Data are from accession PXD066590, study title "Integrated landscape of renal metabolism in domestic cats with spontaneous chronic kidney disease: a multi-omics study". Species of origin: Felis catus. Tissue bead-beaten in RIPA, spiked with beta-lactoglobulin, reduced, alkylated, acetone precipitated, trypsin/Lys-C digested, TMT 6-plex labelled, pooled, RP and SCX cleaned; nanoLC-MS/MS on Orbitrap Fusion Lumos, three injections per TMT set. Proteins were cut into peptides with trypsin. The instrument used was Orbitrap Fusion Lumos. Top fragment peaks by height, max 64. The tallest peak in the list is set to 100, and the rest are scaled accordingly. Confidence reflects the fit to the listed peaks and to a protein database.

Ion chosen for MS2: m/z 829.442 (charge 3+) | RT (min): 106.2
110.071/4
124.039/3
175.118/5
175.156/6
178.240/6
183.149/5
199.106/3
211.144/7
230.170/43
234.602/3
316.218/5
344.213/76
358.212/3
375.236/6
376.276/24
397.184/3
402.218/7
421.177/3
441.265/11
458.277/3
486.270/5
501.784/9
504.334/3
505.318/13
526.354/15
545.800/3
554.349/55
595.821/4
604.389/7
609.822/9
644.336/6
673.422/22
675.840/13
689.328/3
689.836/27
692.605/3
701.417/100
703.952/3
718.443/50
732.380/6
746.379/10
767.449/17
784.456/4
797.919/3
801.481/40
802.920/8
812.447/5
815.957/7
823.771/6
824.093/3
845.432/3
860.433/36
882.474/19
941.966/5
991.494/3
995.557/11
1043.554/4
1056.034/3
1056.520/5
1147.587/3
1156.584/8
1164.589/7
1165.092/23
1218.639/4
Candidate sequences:
1) [TMT6plex]-GDNK[TMT6plex]ESEC[Carbamidomethyl]IIDYVEK[TMT6plex] - 99%
Modifications: a TMT 6/10/11-plex tag on the N-terminus, a TMT 6/10/11-plex tag on K4, carbamidomethylation on C8 and a TMT 6/10/11-plex tag on K15 | Theoretical neutral mass: 2485.2979 Da | Share of listed intensity explained: 31% | Bond coverage: 10 of 14 | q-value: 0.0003 | Observed mass: 2485.304 Da
Annotated peaks: 376.276 = y_1+, 505.318 = y_2+, 604.389 = y_3+, 767.449 = y_4+, 882.474 = y_5+, 995.557 = y_6+, 402.218 = b_2+, 501.784 = b_5++, 1218.639 = b_7+, 609.822 = b_7++, 689.836 = b_8++, 746.379 = b_9++, 802.920 = b_10++, 860.433 = b_11++, 941.966 = b_12++, 991.494 = b_13++, 823.771 = parent-NH3+++, 230.170 = cleaved tag